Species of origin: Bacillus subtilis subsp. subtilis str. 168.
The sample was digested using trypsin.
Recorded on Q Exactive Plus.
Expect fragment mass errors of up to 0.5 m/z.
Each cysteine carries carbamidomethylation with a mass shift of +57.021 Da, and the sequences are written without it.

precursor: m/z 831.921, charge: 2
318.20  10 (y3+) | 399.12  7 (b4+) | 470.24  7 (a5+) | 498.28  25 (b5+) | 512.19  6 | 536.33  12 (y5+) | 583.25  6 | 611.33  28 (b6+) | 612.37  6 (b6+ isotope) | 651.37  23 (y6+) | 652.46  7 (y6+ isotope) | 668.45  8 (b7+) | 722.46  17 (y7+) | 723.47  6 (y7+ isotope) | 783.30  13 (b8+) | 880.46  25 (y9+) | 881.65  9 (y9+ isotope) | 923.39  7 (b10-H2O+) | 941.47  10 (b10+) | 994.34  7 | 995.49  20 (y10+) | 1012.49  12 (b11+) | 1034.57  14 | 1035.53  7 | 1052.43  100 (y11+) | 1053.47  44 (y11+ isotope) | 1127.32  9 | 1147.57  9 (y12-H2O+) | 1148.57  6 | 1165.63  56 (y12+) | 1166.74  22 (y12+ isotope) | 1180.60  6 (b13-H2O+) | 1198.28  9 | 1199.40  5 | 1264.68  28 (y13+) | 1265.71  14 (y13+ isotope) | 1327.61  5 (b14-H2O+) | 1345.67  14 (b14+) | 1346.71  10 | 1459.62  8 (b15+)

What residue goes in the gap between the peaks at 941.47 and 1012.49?
A gap of 71.02 fits alanine (A), residue mass 71.04.

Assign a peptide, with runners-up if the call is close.
LDAVVLGDGTADAFNGK (0.99)

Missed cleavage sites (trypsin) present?
Zero missed sites.